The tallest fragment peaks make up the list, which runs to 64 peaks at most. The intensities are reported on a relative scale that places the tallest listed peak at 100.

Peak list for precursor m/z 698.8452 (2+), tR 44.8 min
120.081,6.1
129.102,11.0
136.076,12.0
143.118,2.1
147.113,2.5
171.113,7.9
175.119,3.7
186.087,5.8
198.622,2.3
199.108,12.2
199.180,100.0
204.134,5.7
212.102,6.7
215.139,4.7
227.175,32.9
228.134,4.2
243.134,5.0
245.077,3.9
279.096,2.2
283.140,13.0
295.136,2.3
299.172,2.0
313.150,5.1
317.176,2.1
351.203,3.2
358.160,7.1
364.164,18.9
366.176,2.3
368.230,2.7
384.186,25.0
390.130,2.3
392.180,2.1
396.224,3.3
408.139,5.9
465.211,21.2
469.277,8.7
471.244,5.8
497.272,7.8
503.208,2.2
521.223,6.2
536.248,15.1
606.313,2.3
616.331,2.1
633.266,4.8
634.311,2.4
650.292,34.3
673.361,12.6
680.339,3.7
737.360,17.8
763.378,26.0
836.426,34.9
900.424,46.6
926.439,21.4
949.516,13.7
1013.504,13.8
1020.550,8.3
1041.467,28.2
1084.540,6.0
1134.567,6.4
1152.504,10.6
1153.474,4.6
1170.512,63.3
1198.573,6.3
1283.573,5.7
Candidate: IIEDYLNATC[+57.0215]GK - near certain
Calculated monoisotopic mass: 1395.6704 Da
Matched intensity: 62%
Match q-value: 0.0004
Peak labels:
120.081,6.1 (?)
129.102,11.0 (y1-H2O)
136.076,12.0 (imm(Y))
143.118,2.1 (?)
147.113,2.5 (y1)
171.113,7.9 (?)
175.119,3.7 (?)
186.087,5.8 (internal NA)
198.622,2.3 (?)
199.108,12.2 (?)
199.180,100.0 (a2)
204.134,5.7 (y2)
212.102,6.7 (?)
215.139,4.7 (internal IE-CO)
227.175,32.9 (b2)
228.134,4.2 (internal LN)
243.134,5.0 (internal IE)
245.077,3.9 (internal ED)
279.096,2.2 (internal DY)
283.140,13.0 (?)
295.136,2.3 (?)
299.172,2.0 (internal LNA)
313.150,5.1 (?)
317.176,2.1 (?)
351.203,3.2 (?)
358.160,7.1 (internal IED)
364.164,18.9 (y3)
366.176,2.3 (?)
368.230,2.7 (?)
384.186,25.0 (?)
390.130,2.3 (internal EDY-H2O)
392.180,2.1 (internal DYL)
396.224,3.3 (?)
408.139,5.9 (internal EDY)
465.211,21.2 (y4)
469.277,8.7 (?)
471.244,5.8 (b4)
497.272,7.8 (?)
503.208,2.2 (?)
521.223,6.2 (internal IEDY)
536.248,15.1 (y5)
606.313,2.3 (a5)
616.331,2.1 (?)
633.266,4.8 (y6-NH3)
634.311,2.4 (b5)
650.292,34.3 (y6)
673.361,12.6 (?)
680.339,3.7 (?)
737.360,17.8 (?)
763.378,26.0 (y7)
836.426,34.9 (?)
900.424,46.6 (?)
926.439,21.4 (y8)
949.516,13.7 (?)
1013.504,13.8 (?)
1020.550,8.3 (?)
1041.467,28.2 (y9)
1084.540,6.0 (?)
1134.567,6.4 (?)
1152.504,10.6 (y10-H2O)
1153.474,4.6 (y10-NH3)
1170.512,63.3 (y10)
1198.573,6.3 (?)
1283.573,5.7 (?)

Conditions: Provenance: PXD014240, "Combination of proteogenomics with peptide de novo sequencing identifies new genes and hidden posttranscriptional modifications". Source species: Sordaria macrospora. Experimental condition: strain: R19027 (wild type); genotype: wild type; genome: PRJNA391581; material: mycelium; time: 7 days; medium: BMM liquid medium; method: trypsin digestion, pH 8. The sample was digested using trypsin.